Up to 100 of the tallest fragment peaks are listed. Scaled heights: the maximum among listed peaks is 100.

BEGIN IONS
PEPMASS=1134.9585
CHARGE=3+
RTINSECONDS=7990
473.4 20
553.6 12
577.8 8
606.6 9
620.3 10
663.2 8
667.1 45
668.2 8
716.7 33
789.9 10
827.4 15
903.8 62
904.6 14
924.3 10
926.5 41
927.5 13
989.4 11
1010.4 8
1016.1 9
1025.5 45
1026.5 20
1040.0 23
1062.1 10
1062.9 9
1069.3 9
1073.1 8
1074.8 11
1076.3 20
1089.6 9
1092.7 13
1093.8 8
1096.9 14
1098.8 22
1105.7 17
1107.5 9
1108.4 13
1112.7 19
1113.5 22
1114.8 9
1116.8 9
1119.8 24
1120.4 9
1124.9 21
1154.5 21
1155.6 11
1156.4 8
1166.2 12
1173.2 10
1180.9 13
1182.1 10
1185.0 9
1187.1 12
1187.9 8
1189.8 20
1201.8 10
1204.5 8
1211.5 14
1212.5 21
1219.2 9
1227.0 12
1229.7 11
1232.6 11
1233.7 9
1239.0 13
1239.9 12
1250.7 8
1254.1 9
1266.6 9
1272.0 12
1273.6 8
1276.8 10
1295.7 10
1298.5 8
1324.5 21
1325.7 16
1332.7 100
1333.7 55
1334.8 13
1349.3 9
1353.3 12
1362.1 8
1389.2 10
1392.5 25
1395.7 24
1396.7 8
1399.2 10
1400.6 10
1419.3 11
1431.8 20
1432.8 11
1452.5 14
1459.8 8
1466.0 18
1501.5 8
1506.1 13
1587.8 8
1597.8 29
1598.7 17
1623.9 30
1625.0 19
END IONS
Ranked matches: {"[TMT6plex]-YFSEAVVEGLASDGGLFVPEK[TMT6plex]EFPK[TMT6plex]": "99%"}
Mods: a TMT 6/10/11-plex tag on the N-terminus, a TMT 6/10/11-plex tag on K21 and a TMT 6/10/11-plex tag on K25
Formula: C151[13C]12H247N30[15N]3O45
Calculated monoisotopic mass: 3401.8367 Da
Mass error: +5.0 ppm
Intensity explained: 45%
Bonds covered: 13 of 24
Source protein: Threonine synthase-like 1 (Thnsl1, Q8BH55)
Location: 250-274
Residues the ladder does not order: Y1-S3, E4-A5, S12-D13, G14-F17, P19-E22, P24-K25
Fragment ions: y7 at 1332.7, y12^2+ or b16-H2O^2+ at 903.8, y7 isotope at 1333.7, b7 at 1025.5, y7^2+ at 667.1, b6 at 926.5, y8^2+ at 716.7, b13 at 1597.8, b22^2+ at 1392.5, b11 at 1395.7, y15^2+ at 1040.0, b8 at 1154.5, y8 at 1431.8, y18^2+ at 1189.8, b7 isotope at 1026.5, y2 at 473.4, b23^2+ at 1466.0, b13 isotope at 1598.7, b5 at 827.4, b9 at 1211.5, b6 isotope at 927.5, y8 isotope at 1432.8, b8 isotope at 1155.6, y3 at 620.3, y22^2+ at 1389.2, y5-NH3 at 1089.6, b11 isotope at 1396.7

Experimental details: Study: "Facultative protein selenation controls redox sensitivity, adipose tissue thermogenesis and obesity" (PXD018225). The sample was obtained from Mus musculus. The enzyme used for digestion was trypsin. Setup: LTQ Orbitrap Velos, CID. Expect fragment mass errors of up to 0.5 m/z.